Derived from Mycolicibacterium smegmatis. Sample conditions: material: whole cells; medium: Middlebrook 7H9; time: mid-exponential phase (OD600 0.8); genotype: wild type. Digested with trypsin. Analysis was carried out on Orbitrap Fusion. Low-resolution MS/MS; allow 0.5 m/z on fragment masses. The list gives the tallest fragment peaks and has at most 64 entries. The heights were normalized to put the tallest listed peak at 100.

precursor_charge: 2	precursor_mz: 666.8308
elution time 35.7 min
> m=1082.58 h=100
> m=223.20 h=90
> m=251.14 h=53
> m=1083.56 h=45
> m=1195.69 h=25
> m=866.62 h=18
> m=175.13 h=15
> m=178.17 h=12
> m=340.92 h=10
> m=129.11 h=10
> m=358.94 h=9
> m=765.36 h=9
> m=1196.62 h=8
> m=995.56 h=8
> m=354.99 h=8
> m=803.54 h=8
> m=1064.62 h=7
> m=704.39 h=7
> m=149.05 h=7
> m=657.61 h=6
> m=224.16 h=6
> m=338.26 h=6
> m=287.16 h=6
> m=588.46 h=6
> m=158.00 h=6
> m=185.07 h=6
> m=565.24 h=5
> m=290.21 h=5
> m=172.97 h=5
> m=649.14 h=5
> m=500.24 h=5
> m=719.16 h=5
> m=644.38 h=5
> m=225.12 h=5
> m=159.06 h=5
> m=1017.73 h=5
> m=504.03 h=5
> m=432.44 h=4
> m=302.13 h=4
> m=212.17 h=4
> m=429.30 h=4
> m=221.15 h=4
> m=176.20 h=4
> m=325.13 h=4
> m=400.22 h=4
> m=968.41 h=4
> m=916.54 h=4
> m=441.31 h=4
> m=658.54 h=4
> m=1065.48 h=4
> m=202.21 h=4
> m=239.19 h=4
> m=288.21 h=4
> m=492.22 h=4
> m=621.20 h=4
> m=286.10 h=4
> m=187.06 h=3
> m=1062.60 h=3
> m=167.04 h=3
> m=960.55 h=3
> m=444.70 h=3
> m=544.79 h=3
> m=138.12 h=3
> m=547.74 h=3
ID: HISETGGFSLER
Match confidence: secure, 99%
Close rivals: -
Mods: none | Chemical formula: C57H89N17O20 | Intensity explained: 63% | Cleavages seen: 8 of 11 | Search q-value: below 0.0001 | Observed mass: 1331.647 Da | Residues the ladder does not order: G7-S9, L10-E11
Ion assignments:
y1 175.13
a2 223.20
b2 251.14
y2-NH3 287.16
b3 338.26
y6^2+ 354.99
y3-NH3 400.22
y7 765.36
y8 866.62
b9 916.54
y9 995.56
y10-H2O 1064.62
y10 1082.58
y10 isotope 1083.56
y11 1195.69
y11 isotope 1196.62